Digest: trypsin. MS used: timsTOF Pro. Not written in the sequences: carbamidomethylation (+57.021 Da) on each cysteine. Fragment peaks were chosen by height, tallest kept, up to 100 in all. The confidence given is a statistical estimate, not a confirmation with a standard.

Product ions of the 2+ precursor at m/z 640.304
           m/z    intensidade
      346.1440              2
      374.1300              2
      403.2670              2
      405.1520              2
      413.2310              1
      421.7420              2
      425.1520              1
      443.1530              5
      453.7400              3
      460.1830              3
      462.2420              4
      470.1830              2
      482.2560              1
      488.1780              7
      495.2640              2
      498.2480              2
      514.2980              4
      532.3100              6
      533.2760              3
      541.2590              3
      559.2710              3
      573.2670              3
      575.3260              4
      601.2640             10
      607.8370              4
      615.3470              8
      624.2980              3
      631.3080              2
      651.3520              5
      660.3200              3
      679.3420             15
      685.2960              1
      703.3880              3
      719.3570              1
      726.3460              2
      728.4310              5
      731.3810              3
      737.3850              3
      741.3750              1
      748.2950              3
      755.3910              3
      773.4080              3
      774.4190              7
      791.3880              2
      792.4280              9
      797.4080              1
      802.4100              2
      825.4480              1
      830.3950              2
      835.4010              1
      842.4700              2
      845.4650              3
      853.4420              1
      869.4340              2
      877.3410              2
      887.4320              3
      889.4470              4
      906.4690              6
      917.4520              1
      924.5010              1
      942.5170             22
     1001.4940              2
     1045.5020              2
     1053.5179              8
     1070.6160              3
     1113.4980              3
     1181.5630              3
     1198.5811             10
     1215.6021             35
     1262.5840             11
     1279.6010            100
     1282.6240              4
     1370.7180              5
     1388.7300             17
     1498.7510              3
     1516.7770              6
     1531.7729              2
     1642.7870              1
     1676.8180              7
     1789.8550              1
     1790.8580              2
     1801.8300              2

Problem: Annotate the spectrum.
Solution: a3 at 346.1440 | y3 at 403.2670 | y7-CH4SO++ at 421.7420 | y7++ at 453.7400 | a4 at 460.1830 | b4 at 488.1780 | y4-H2O at 514.2980 | y4 at 532.3100 | a5 at 573.2670 | b5 at 601.2640 | y5-CH4SO at 615.3470 | y5 at 679.3420 | y6-CH4SO at 728.4310 | b6 at 748.2950 | y6-H2O at 774.4190 | y6 at 792.4280 | y7-CH4SO at 842.4700 | b7 at 877.3410 | y7-NH3 at 889.4470 | y7 at 906.4690 | prec at 1279.6010

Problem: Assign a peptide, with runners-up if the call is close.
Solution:
- (pyro)-QDFNLM(ox)EQKK, 0.99